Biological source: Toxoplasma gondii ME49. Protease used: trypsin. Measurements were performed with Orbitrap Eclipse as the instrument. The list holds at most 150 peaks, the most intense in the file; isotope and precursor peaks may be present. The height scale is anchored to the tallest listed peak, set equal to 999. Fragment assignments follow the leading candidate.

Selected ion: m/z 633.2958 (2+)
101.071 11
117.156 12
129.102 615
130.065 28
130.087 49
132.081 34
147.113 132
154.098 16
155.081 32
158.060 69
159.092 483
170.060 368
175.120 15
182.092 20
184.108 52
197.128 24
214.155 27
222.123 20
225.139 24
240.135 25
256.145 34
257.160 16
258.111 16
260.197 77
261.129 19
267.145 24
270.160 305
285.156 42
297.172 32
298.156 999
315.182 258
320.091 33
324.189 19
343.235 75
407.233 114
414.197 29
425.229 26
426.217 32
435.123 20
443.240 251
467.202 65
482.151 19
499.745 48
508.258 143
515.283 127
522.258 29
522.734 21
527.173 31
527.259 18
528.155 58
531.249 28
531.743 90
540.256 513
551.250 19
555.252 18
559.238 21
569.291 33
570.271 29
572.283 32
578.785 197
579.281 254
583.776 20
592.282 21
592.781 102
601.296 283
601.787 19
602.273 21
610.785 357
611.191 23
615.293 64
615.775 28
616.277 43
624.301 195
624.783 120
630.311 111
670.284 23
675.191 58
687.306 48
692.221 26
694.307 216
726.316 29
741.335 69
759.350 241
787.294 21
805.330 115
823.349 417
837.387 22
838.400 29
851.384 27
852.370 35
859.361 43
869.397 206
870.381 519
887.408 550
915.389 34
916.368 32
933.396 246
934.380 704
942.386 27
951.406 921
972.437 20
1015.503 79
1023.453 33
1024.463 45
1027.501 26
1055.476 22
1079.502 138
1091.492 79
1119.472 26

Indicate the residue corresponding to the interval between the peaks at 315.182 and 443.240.
The gap amounts to 128.058; the matching residue is glutamine (Q) at residue mass 128.059.

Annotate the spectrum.
147.113 [y1] | 260.197 [y2] | 407.233 [y3] | 522.258 [y4] | 579.281 [y5] | 694.307 [y6] | 823.349 [y7] | 951.406 [y8] | 1079.502 [y9] | 540.256 [y9 2+] | 315.182 [b2] | 443.240 [b3] | 572.283 [b4] | 687.306 [b5] | 859.361 [b7] | 1119.472 [b9] | 129.102 [y1-H2O] | 130.087 [y1-NH3] | 343.235 [y3-CH4SO] | 515.283 [y5-CH4SO] | 630.311 [y6-CH4SO] | 759.350 [y7-CH4SO] | 887.408 [y8-CH4SO] | 933.396 [y8-H2O] | 934.380 [y8-NH3] | 467.202 [y8-H2O 2+] | 1015.503 [y9-CH4SO] | 508.258 [y9-CH4SO 2+] | 531.249 [y9-H2O 2+] | 531.743 [y9-NH3 2+] | 297.172 [b2-H2O] | 298.156 [b2-NH3] | 425.229 [b3-H2O] | 426.217 [b3-NH3] | 555.252 [b4-NH3] | 670.284 [b5-NH3] | 726.316 [b6-H2O] | 1055.476 [b9-CH4SO] | 601.296 [prec-CH4SO 2+] | 624.783 [prec-NH3 2+] | 257.160 [internal KQ] | 258.111 [internal QE] | 261.129 [internal M[Oxidation]L] | 320.091 [internal GDM[Oxidation]] | 101.071 [imm(Q)] | 159.092 [imm(W)]

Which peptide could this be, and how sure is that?
WKQEDGDM[Oxidation]LK [high, 99%]

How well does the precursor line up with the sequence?
m/z calculated: 633.2952. Resulting error: +1.0 ppm.

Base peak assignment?
The identity of the m/z 298.156 peak is b2-NH3: the first 2 residues (WK), charge 1+ after loss of ammonia.

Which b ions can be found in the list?
b2, b3, b4, b5, b7 and b9.

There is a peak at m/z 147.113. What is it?
Ion: y1. m/z: 147.113. Corresponds to the last residue (K), charge 1+.